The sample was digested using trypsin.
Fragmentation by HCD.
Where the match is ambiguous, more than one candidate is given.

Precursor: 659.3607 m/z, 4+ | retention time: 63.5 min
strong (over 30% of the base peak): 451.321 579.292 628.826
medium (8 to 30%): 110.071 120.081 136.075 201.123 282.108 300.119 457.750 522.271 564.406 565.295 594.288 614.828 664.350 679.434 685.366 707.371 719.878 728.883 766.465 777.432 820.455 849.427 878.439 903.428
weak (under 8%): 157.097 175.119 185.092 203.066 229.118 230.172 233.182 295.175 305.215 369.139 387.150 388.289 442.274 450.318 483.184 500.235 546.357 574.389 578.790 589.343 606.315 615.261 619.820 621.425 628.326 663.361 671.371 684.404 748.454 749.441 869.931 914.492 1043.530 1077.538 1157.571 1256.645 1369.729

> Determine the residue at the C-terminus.
Lysine (K)

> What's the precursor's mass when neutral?
Take the m/z, subtract 1.00728, multiply what remains by 4, and you get 2633.414 Da.

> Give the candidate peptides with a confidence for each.
(+304.21)-TEEIHENVISPSDLSDIK(+304.21)
Reliability: firm, 99%
Alternatives: none in contention

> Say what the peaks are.
451.32 y1, 579.29 b7 2+, 628.83 b8 2+, 564.41 y2, 110.07 H immonium, 522.27 b6 2+, 719.88 b10-H2O 2+, 685.37 b9 2+, 777.43 b4, 679.43 y3, 728.88 b10 2+, 766.47 y4, 878.44 b13 2+, 300.12 int. PSD, 457.75 b5 2+, 664.35 b3, 201.12 int. IS, 282.11 int. PSD-H2O, 387.15 int. SPSD, 914.49 b5, 305.22 whole tag, 157.10 int. SP-CO, 185.09 int. SP, 1256.65 b8, 1043.53 b6, 1157.57 b7, 615.26 int. PSDLSD, 749.44 y4-NH3, 500.24 int. PSDLS, 229.12 int. DL, 203.07 int. SD, 869.93 b13-NH3 2+, 619.82 b8-H2O 2+, 748.45 y4-H2O, 1369.73 b9

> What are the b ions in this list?
b3, b4, b5, b6, b7, b8, b9, b10 and b13.